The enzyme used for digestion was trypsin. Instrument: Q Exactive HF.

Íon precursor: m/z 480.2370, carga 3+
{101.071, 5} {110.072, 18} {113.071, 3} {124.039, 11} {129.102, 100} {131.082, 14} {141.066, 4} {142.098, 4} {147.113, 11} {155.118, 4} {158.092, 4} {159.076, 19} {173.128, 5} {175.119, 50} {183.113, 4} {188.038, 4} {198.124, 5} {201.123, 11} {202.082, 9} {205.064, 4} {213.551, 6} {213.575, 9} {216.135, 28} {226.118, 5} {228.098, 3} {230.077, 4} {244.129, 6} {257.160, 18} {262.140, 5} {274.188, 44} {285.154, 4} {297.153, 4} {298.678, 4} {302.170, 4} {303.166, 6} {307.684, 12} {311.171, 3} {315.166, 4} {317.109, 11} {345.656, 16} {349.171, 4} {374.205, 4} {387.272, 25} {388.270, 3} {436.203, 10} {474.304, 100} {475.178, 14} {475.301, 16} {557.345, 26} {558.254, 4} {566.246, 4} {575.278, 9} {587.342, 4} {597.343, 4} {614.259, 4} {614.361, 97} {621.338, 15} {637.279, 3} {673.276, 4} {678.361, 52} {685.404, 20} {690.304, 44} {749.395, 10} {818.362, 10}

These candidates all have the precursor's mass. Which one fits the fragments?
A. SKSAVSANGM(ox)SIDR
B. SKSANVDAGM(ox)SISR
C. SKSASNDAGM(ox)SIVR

Option: C; peptide: SKSASNDAGM(ox)SIVR.

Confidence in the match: 98%
Identified fragments: 131.082 (int. SA-CO) | 141.066 (int. SA-H2O) | 158.092 (y1-NH3) | 159.076 (int. SA) | 173.128 (int. SI-CO) | 175.119 (y1) | 183.113 (int. SI-H2O) | 198.124 (b2-H2O) | 201.123 (int. SI) | 202.082 (int. SN) | 205.064 (int. GM(ox)) | 216.135 (b2) | 230.077 (int. ND) | 257.160 (y2-NH3) | 274.188 (y2) | 285.154 (b3-H2O) | 302.170 (y5-H2O²⁺) | 303.166 (b3) | 311.171 (y5²⁺) | 317.109 (int. SND) | 345.656 (b7²⁺) | 374.205 (b4) | 387.272 (y3) | 474.304 (y4) | 557.345 (y5-CH4SO) | 558.254 (b6-NH3) | 575.278 (b6) | 614.361 (y6-CH4SO) | 621.338 (y5) | 673.276 (b7-NH3) | 678.361 (y6) | 685.404 (y7-CH4SO) | 690.304 (b7) | 749.395 (y7) | 818.362 (b9)